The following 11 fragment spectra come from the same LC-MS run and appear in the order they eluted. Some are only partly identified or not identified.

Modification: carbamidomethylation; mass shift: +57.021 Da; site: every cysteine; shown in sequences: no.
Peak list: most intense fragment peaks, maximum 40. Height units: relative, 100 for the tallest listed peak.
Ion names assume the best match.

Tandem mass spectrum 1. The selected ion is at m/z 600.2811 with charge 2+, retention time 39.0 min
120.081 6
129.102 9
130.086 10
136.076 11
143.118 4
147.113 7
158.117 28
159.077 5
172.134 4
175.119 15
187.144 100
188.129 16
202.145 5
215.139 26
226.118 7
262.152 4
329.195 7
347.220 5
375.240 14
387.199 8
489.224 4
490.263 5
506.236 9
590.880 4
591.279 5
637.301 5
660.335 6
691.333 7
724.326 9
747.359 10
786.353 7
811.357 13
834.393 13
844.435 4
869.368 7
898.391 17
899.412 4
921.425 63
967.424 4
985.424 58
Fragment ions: 175.119 = y1 +R, 262.152 = y2 +S, 375.240 = y3 +L, 490.263 = y4 +D, 637.301 = y5 +M[Oxidation], 724.326 = y6 +S, 811.357 = y7 +S, 898.391 = y8 +S, 985.424 = y9 +S, 215.139 = b2 +TL, 660.335 = y6-CH4SO, 747.359 = y7-CH4SO, 834.393 = y8-CH4SO, 921.425 = y9-CH4SO, 967.424 = y9-H2O, 187.144 = a2, 591.279 = prec-H2O(2+)
Peptide candidates: {"TLSSSSM[Oxidation]DLSR": "99%"}
Formula: C46H82N14O21S | Error: -1.9 ppm | Backbone bonds with an ion: 9 of 10 | Taxon: Homo sapiens

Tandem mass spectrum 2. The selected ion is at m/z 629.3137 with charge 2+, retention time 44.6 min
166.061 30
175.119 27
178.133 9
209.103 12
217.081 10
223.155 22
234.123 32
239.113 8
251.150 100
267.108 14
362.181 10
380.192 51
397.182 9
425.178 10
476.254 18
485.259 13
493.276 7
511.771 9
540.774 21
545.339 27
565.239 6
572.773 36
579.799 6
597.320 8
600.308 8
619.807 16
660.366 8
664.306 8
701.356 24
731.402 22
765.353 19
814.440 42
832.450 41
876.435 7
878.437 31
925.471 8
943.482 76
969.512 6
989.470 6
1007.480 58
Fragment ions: 175.119 = y1 +R, 565.239 = y4 +M[Oxidation]QD, 664.306 = y5 +V, 765.353 = y6 +T, 878.437 = y7 +L, 1007.480 = y8 +E, 572.773 = y9(2+) +H, 251.150 = b2 +LH, 380.192 = b3 +E, 493.276 = b4 +L, 600.308 = y5-CH4SO, 701.356 = y6-CH4SO, 814.440 = y7-CH4SO, 943.482 = y8-CH4SO, 989.470 = y8-H2O, 540.774 = y9-CH4SO(2+), 362.181 = b3-H2O, 223.155 = a2, 239.113 = int(HE-CO), 267.108 = int(HE)
Peptide candidates: {"LHELTVM[Oxidation]QDR": "99%"}
Formula: C52H88N16O18S | Error: -4.3 ppm | Backbone bonds with an ion: 7 of 9 | Taxon: Homo sapiens

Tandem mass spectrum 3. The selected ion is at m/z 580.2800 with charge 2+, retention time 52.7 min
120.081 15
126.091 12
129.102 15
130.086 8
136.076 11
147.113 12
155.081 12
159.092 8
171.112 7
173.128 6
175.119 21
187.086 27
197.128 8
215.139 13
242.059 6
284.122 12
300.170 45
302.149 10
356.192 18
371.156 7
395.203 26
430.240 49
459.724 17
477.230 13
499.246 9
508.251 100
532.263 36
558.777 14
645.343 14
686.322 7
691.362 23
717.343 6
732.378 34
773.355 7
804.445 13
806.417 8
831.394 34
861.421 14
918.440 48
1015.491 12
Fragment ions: 175.119 = y1 +R, 395.203 = y3 +GY, 532.263 = y4 +H, 645.343 = y5 +L, 732.378 = y6 +S, 861.421 = y7 +E, 918.440 = y8 +G, 459.724 = y8(2+), 1015.491 = y9 +P, 508.251 = y9(2+), 499.246 = y9-H2O(2+), 155.081 = int(PG), 284.122 = int(PGE), 371.156 = int(PGES), 136.076 = imm. Y
Peptide candidates: {"[Carbamyl]-TPGESLHGYR": "90%"}
Formula: C49H74N16O17 | Error: +3.2 ppm | Backbone bonds with an ion: 8 of 9 | Taxon: Homo sapiens

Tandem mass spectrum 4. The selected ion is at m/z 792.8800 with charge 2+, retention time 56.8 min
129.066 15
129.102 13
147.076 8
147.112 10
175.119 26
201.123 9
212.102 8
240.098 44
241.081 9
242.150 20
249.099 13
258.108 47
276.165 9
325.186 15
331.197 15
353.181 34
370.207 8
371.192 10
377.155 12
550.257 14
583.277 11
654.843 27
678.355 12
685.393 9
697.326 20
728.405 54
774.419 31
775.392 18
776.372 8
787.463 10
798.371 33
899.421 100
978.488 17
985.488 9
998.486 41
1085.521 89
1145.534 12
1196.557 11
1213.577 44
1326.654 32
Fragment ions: 175.119 = y1 +R, 276.165 = y2 +T, 583.277 = y5 +SGY, 697.326 = y6 +N, 798.371 = y7 +T, 899.421 = y8 +T, 998.486 = y9 +V, 1085.521 = y10 +S, 1213.577 = y11 +Q, 1326.654 = y12 +L, 258.108 = b2 +EQ, 371.192 = b3 +L, 1145.534 = b11, 1196.557 = y11-NH3, 240.098 = b2-H2O, 241.081 = b2-NH3, 353.181 = b3-H2O, 201.123 = int(VT), 242.150 = int(QL), 370.207 = int(QLQ)
Peptide candidates: {"EQLQSVTTNSGYTR at M+1": "90%"}
Formula: C65H106N20O26 | Backbone bonds with an ion: 11 of 13 | Taxon: Homo sapiens

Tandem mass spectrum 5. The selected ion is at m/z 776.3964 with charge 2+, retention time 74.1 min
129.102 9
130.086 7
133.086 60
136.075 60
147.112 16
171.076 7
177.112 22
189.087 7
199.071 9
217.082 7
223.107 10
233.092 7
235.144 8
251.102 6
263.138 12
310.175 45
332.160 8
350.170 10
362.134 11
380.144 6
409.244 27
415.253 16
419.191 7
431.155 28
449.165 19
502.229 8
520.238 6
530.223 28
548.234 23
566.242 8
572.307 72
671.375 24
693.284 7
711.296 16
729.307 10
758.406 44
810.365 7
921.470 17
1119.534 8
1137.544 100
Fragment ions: 147.112 = y1 +K, 310.175 = y2 +Y, 409.244 = y3 +V, 572.307 = y4 +Y, 671.375 = y5 +V, 758.406 = y6 +S, 921.470 = y7 +Y, 1137.544 = y9 +ES, 129.102 = y1-H2O, 130.086 = y1-NH3, 1119.534 = y9-H2O, 189.087 = int(ES-CO), 199.071 = int(ES-H2O), 217.082 = int(ES), 223.107 = int(SY-CO), 233.092 = int(SY-H2O), 235.144 = int(VY-CO), 251.102 = int(SY), 263.138 = int(VY), 332.160 = int(YSV-H2O), 350.170 = int(YSV), 362.134 = int(ESY-H2O), 380.144 = int(ESY), 136.075 = imm. Y
Peptide candidates: {"[Carbamyl]-SRKESYSVYVYK": "90%"}
Formula: C70H106N18O22 | Error: +3.4 ppm | Backbone bonds with an ion: 8 of 11

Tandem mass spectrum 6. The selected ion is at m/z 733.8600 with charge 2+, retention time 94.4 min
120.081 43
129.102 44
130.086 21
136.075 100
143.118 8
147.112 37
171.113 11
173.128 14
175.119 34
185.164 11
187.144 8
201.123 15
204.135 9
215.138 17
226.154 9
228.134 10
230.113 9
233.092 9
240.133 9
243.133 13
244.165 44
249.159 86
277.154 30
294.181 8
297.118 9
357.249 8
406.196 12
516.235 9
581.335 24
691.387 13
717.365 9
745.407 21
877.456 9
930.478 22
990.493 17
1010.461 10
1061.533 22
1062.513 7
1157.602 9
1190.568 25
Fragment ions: 147.112 = y1 +K, 244.165 = y2 +P, 357.249 = y3 +L, 745.407 = y7, 990.493 = y9 +NM, 1061.533 = y10 +A, 1190.568 = y11 +E, 277.154 = b2 +YL, 406.196 = b3 +E, 129.102 = y1-H2O, 130.086 = y1-NH3, 226.154 = y2-H2O, 249.159 = a2, 215.138 = int(LE-CO), 243.133 = int(LE), 136.075 = imm. Y
Peptide candidates: {"YLEANMTQ[Deamidated]SALPK": "95%"}
Formula: C64H103N15O22S | Error: -4.7 ppm | Backbone bonds with an ion: 7 of 12 | Taxon: Homo sapiens

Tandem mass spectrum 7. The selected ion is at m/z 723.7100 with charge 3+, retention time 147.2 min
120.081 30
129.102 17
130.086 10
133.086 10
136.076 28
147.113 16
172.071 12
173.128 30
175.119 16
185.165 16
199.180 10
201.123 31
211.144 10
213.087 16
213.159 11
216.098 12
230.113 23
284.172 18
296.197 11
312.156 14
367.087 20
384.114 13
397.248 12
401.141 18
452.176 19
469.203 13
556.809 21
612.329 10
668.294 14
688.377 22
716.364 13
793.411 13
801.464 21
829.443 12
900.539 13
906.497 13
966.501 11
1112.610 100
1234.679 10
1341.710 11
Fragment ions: 147.113 = y1 +K, 284.172 = y2 +H, 688.377 = y5 +YQI, 801.464 = y6 +I, 1112.610 = y9 +PDV, 556.809 = y9(2+), 1341.710 = y11 +TQ, 172.071 = b2 +GN, 401.141 = b4 +ND, 129.102 = y1-H2O, 130.086 = y1-NH3, 612.329 = y10-NH3(2+), 384.114 = b4-NH3, 173.128 = int(LS-CO), 185.165 = int(VI-CO), 201.123 = int(LS), 213.087 = int(PD), 213.159 = int(VI), 230.113 = int(TQ), 312.156 = int(PDV), 716.364 = int(PDVIYQ), 136.076 = imm. Y
Peptide candidates: {"GNNDILSITQPDVIYQIHK at M+1": "70%", "GNN[Deamidated]DILSITQPDVIYQIHK": "10%", "GNNDILSITQ[Deamidated]PDVIYQIHK": "10%"}
Taxon: Homo sapiens

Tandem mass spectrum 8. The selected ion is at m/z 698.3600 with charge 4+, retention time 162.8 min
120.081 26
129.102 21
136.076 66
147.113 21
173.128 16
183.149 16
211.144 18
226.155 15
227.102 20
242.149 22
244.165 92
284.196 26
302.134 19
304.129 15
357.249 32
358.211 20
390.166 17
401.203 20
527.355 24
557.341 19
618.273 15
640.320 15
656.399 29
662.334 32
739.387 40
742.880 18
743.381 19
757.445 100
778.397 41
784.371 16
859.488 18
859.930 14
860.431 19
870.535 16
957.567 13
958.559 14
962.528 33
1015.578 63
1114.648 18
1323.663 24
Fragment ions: 147.113 = y1 +K, 244.165 = y2 +P, 357.249 = y3 +L, 527.355 = y5 +AV, 656.399 = y6 +E, 757.445 = y7 +T, 870.535 = y8 +L, 957.567 = y9 +S, 242.149 = b2 +IQ, 640.320 = b5 +FHN, 739.387 = b6 +V, 742.880 = b12(2+), 778.397 = b13(2+) +A, 859.930 = b14(2+) +Y, 129.102 = y1-H2O, 226.155 = y2-H2O, 183.149 = int(LP-CO), 211.144 = int(LP), 227.102 = int(PE), 284.196 = int(AVL), 302.134 = int(TEA), 390.166 = int(PEY), 401.203 = int(TEAV), 618.273 = int(PEYLD), 120.081 = imm. F, 136.076 = imm. Y, 743.381 = b12(2+)+i, 860.431 = b14(2+)+i
Peptide candidates: {"IQFHNVKPEYLDAYN[Deamidated]SLTEAVLPK": "90%", "IQFHNVKPEYLDAYNSLTEAVLPK at M+1": "5%"}
Formula: C129H196N30O39 | Error: -6.0 ppm | Backbone bonds with an ion: 14 of 23 | Taxon: Homo sapiens

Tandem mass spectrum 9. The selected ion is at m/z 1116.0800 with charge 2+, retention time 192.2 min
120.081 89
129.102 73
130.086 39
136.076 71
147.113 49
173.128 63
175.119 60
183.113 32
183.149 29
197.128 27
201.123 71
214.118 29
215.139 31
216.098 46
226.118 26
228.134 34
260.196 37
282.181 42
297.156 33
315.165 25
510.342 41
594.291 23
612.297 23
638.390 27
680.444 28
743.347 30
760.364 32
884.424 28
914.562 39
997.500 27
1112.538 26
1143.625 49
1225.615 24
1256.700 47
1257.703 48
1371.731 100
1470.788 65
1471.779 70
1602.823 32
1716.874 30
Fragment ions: 147.113 = y1 +K, 260.196 = y2 +L, 510.342 = y4 +HI, 638.390 = y5 +Q, 914.562 = y7 +YL, 1143.625 = y9 +ND, 1256.700 = y10 +L, 1371.731 = y11 +D, 1470.788 = y12 +V, 201.123 = b2 +VT, 760.364 = b7, 129.102 = y1-H2O, 130.086 = y1-NH3, 183.113 = b2-H2O, 282.181 = b3-H2O, 612.297 = b6-NH3, 743.347 = b7-NH3, 173.128 = a2, 214.118 = int(VN), 216.098 = int(NT), 228.134 = int(LN), 297.156 = int(TVN-H2O), 315.165 = int(TVN), 136.076 = imm. Y, 1257.703 = y10+i, 1471.779 = y12+i
Peptide candidates: {"VTVNTNMVDLNDYLQHILK at M+1": "90%"}
Formula: C98H160N26O31S | Backbone bonds with an ion: 10 of 18 | Taxon: Homo sapiens

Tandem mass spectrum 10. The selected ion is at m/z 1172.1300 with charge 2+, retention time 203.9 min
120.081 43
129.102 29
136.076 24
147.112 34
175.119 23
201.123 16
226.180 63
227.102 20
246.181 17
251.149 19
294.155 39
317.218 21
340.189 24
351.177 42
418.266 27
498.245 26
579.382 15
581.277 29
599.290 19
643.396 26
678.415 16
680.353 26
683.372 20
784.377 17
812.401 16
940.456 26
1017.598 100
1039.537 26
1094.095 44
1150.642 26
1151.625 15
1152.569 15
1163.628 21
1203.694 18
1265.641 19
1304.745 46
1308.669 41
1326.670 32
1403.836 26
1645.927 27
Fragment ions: 147.112 = y1 +K, 246.181 = y2 +V, 317.218 = y3 +A, 418.266 = y4 +T, 678.415 = y6 +FL, 1017.598 = y9 +PEL, 1203.694 = y11 +SV, 1304.745 = y12 +T, 1645.927 = y15 +NQV, 1094.095 = y20(2+), 294.155 = b2 +[Carbamyl]-IH, 351.177 = b3 +G, 498.245 = b4 +F, 599.290 = b5 +T, 812.401 = b7 +VN, 940.456 = b8 +Q, 1039.537 = b9 +V, 1326.670 = b12 +TSV, 581.277 = b5-H2O, 680.353 = b6-H2O, 1308.669 = b12-H2O, 129.102 = a1, 1163.628 = prec-NH3(2+), 201.123 = int(TV), 227.102 = int(PE), 340.189 = int(PEL), 120.081 = imm. F
Peptide candidates: {"[Carbamyl]-IHGFTVNQVTSVPELFLTAVK": "99%"}
Formula: C108H171N27O31 | Error: -7.7 ppm | Backbone bonds with an ion: 16 of 20 | Taxon: Homo sapiens

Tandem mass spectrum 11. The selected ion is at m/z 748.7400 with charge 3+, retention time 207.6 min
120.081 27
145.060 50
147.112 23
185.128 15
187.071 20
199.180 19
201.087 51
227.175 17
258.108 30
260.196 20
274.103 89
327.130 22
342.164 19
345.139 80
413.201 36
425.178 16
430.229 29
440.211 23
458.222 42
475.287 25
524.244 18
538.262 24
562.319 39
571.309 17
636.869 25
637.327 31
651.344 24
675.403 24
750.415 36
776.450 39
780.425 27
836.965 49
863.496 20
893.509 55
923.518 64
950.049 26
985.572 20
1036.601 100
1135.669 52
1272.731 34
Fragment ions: 147.112 = y1 +K, 260.196 = y2 +I, 475.287 = y4 +SQ, 562.319 = y5 +S, 675.403 = y6 +L, 776.450 = y7 +T, 923.518 = y8 +F, 1036.601 = y9 +L, 1135.669 = y10 +V, 1272.731 = y11 +H, 636.869 = y11(2+), 780.425 = y14(2+) +DTA, 836.965 = y15(2+) +L, 893.509 = y16(2+) +L, 950.049 = y17(2+) +L, 985.572 = y18(2+) +A, 145.060 = b2 +SG, 274.103 = b3 +E, 345.139 = b4 +A, 458.222 = b5 +L, 571.309 = b6 +L, 327.130 = b4-H2O, 440.211 = b5-H2O, 430.229 = a5, 185.128 = int(AL), 187.071 = int(GE), 199.180 = int(LL-CO), 201.087 = int(EA), 227.175 = int(LL), 258.108 = int(GEA), 425.178 = int(DTAH), 120.081 = imm. F
Peptide candidates: {"SGEALLLDTAHVLFTLSSQIK at M+1": "90%"}
Formula: C101H167N25O32 | Backbone bonds with an ion: 16 of 20 | Taxon: Homo sapiens

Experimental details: Sample organism: Homo sapiens. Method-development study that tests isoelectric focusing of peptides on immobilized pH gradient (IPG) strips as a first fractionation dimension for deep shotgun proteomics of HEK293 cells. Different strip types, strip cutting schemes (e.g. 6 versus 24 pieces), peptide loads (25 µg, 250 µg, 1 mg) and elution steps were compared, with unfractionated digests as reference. Sample conditions: run type: fraction series; strain: HEK293; material: cells; dose: 250 µg peptide; fraction: 04. The digest was prepared with trypsin. Ions fragmented via HCD.